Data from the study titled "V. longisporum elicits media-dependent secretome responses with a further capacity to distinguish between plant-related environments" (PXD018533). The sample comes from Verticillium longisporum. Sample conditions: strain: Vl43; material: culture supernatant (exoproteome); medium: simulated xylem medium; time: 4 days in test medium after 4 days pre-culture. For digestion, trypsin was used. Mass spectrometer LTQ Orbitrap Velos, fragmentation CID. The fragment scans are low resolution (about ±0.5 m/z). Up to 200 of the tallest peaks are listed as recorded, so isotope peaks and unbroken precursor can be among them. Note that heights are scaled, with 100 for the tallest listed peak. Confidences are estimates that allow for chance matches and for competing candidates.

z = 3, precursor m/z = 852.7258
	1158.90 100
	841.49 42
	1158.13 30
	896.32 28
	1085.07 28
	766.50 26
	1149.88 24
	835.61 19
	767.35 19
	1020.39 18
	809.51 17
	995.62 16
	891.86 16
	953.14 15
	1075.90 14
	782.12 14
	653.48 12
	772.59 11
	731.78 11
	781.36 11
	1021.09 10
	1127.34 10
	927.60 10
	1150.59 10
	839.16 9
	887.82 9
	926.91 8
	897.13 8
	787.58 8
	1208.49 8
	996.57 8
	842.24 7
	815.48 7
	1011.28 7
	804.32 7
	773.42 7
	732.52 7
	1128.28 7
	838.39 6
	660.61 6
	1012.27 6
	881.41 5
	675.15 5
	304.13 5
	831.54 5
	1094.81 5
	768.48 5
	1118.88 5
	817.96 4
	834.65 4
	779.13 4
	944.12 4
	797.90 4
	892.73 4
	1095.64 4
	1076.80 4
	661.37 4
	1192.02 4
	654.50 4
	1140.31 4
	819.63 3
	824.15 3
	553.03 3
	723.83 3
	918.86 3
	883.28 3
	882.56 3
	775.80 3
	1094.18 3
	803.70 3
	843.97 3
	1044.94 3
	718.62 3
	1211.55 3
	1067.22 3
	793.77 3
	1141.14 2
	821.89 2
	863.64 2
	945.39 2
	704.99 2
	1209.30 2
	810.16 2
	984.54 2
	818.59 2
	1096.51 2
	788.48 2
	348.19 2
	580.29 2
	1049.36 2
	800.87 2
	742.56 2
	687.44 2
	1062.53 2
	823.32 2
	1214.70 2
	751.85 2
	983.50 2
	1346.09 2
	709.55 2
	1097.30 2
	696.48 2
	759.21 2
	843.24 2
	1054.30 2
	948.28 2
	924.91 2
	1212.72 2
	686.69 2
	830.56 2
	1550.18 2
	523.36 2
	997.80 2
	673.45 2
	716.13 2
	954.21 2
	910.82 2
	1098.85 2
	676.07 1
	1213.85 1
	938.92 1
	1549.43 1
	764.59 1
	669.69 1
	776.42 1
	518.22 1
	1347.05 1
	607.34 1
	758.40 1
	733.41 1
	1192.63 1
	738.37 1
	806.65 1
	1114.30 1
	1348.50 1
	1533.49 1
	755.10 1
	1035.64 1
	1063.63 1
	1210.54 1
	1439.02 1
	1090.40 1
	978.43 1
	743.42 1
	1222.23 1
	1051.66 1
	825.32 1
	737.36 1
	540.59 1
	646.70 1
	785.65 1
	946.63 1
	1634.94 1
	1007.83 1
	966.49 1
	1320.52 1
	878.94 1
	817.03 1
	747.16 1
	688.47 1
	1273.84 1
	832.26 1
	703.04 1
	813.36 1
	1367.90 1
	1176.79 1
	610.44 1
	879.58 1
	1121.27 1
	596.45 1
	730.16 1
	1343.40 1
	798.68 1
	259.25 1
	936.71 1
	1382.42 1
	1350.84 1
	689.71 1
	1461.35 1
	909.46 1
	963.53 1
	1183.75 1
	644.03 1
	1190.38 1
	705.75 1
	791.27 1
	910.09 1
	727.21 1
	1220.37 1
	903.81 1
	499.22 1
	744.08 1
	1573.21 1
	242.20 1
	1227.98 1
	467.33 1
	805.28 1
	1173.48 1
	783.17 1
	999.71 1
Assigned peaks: 653.48 -> y5; 766.50 -> y6; 881.41 -> y7; 995.62 -> y8; 1094.81 -> y9; 787.58 -> y13^2+; 891.86 -> y15^2+; 926.91 -> y16^2+; 1020.39 -> y17^2+; 1158.13 -> y19^2+; 1211.55 -> b10; 731.78 -> b12^2+; 781.36 -> b13^2+; 896.32 -> b15^2+; 1127.34 -> b19^2+; 1075.90 -> y18-18^2+; 687.44 -> b5-17; 772.59 -> b13-18^2+ or y19^3+; 809.51 -> y20-18^3+ or y20-17^3+; 654.50 -> y5 iso1; 688.47 -> b5-17 iso1; 882.56 -> y7 iso1; 996.57 -> y8 iso1; 1095.64 -> y9 iso1; 1212.72 -> b10 iso1
Leading candidate: IQFEWAAHNNHNVNDIGYEER (confidence 99%)
PTMs: none
Mass error: -0.9 ppm
Matched intensity: 29%
Bond coverage: 12 of 20
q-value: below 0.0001
Observed mass: 2555.156 Da
Order not shown by the fragments: I1-Q2, F3-E4, A7-H8, H11-N12, G17-E19, E20-R21